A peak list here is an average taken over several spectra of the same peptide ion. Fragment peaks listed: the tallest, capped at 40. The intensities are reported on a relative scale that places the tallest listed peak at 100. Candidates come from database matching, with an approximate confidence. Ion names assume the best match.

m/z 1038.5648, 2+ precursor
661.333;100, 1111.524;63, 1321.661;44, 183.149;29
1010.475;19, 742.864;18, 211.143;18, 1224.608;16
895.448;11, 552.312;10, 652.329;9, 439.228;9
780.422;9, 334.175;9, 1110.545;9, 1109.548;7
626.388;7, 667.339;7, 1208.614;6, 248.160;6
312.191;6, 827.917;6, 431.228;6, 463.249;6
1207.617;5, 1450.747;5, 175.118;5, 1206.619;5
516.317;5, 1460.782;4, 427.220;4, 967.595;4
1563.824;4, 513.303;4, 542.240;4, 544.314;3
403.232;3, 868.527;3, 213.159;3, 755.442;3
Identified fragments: 1110.55 y10, 626.39 b6, 248.16 y2, 463.25 y4, 1450.75 y13, 1563.82 y14, 513.30 b5, 544.31 y5-H2O, 213.16 b2
Peptide call: VLGDKIQLVGDDLF[Deamidated]VTNTK [highly likely, 90%]
Mods: deamidation on F14
Elemental formula: C93H154N22O31
Monoisotopic mass: 2075.1150 Da
Intensity explained: 10%
Bonds covered: 6 of 18
Organism: Escherichia coli
Stretches of unproven order: V1-L2, G3-K5, Q7-V9, G10-V15, T16-N17, T18-K19

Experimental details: Taxon: Escherichia coli. Fragmentation was carried out by HCD.